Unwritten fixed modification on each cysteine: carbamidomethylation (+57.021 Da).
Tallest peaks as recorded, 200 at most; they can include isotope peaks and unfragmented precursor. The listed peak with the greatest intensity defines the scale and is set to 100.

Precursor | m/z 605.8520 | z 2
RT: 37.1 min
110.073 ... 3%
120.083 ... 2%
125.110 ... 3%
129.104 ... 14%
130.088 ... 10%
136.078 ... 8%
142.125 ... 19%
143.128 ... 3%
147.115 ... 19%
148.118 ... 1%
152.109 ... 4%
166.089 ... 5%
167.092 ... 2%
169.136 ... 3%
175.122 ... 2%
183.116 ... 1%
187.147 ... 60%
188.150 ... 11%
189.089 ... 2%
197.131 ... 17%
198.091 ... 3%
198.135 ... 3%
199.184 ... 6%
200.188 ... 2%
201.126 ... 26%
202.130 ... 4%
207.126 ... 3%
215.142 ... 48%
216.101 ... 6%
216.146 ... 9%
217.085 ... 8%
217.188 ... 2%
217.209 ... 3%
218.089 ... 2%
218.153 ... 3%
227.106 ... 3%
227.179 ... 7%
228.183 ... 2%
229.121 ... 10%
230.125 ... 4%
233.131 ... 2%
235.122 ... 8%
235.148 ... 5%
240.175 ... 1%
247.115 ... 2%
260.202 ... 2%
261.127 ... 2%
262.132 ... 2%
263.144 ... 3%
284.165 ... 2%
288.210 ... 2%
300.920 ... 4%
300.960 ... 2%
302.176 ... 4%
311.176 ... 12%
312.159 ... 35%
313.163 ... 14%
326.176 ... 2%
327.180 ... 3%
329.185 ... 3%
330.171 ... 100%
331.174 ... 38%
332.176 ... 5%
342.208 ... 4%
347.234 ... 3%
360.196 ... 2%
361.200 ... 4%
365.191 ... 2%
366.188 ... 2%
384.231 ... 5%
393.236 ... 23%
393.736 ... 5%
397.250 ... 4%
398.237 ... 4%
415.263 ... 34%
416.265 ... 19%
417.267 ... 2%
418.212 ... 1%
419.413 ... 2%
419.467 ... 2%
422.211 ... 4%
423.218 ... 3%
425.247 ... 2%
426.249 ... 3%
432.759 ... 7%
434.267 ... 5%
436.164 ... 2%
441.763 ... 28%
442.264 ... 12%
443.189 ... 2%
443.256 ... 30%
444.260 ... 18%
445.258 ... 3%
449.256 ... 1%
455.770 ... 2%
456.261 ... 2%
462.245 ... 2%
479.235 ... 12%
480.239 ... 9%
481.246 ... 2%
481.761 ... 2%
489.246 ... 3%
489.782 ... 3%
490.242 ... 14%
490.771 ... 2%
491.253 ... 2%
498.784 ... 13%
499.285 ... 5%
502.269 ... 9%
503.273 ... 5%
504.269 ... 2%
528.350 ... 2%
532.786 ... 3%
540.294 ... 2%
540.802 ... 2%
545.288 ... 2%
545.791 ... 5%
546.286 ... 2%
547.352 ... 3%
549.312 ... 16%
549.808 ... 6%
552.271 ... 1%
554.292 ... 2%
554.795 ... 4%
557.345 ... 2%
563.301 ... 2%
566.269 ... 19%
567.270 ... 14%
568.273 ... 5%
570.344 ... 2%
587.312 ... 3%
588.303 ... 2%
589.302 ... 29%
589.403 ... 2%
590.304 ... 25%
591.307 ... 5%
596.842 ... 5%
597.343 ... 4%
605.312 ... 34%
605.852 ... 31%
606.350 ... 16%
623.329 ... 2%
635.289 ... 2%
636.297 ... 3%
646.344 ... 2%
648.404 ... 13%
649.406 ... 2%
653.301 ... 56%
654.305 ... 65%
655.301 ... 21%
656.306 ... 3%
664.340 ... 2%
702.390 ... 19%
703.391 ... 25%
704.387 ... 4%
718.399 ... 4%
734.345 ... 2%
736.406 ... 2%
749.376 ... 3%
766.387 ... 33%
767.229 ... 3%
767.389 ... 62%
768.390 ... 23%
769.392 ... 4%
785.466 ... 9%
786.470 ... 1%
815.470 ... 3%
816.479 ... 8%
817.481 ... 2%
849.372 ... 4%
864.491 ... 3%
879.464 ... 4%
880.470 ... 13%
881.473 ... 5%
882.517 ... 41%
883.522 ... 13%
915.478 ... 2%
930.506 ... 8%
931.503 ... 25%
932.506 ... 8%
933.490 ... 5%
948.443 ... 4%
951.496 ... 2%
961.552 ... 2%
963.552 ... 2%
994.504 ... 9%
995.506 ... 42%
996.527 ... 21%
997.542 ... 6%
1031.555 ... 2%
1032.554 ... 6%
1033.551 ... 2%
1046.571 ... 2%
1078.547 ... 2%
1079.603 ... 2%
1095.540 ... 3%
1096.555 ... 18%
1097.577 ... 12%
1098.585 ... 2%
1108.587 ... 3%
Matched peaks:
ion	m/z
y1 +K	147.115
y2 +I	260.202
y3 +S	347.234
y4 +S	434.267
y5 +I	547.352
y6 +T	648.404
y7 +H	785.466
y7++	393.236
y8 +P	882.517
y8++	441.763
y9++ +N	498.784
y10++ +T	549.312
b2 +IT	215.142
b3 +N	329.185
b5 +PH	563.301
b9	951.496
y1-H2O	129.104
y1-NH3	130.088
y7-H2O++	384.231
y8-H2O++	432.759
y9-H2O++	489.782
y10-H2O	1079.603
b2-H2O	197.131
b3-H2O	311.176
b3-NH3	312.159
b5-H2O	545.288
b6-H2O	646.344
b9-H2O	933.490
b10-H2O	1046.571
a2	187.147
prec-H2O++	596.842
prec++	605.852
TIS-H2O internal	284.165
TIS internal	302.176
PHTI internal	449.256
immonium H	110.073
y1 iso1	148.118
a2 iso1	188.150
b2-H2O iso1	198.135
b2 iso1	216.146
b3-NH3 iso1	313.163
y7++ iso1	393.736
y8++ iso1	442.264
y9++ iso1	499.285
prec-H2O++ iso1	597.343
prec++ iso1	606.350
y6 iso1	649.406
y7 iso1	786.470
y8 iso1	883.522
Top hit: ITNPHTISSIK
Confidence: 0.99
Competing matches: none in contention
Elemental formula: C53H91N15O17
Share of listed intensity explained: 30%
Bond coverage: 10 of 10
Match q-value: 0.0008
Protein's organism: Brochothrix thermosphacta
Observed mass: 1209.689 Da
Specificity: one end was not made by the enzyme
Residues whose order the peaks leave open: none

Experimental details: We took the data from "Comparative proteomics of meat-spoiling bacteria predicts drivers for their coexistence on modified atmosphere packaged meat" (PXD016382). Sample conditions: material: bacterial cells; medium: meat simulation medium; time: exponential growth phase. Protease: trypsin. Acquisition: HCD on Q Exactive HF-X.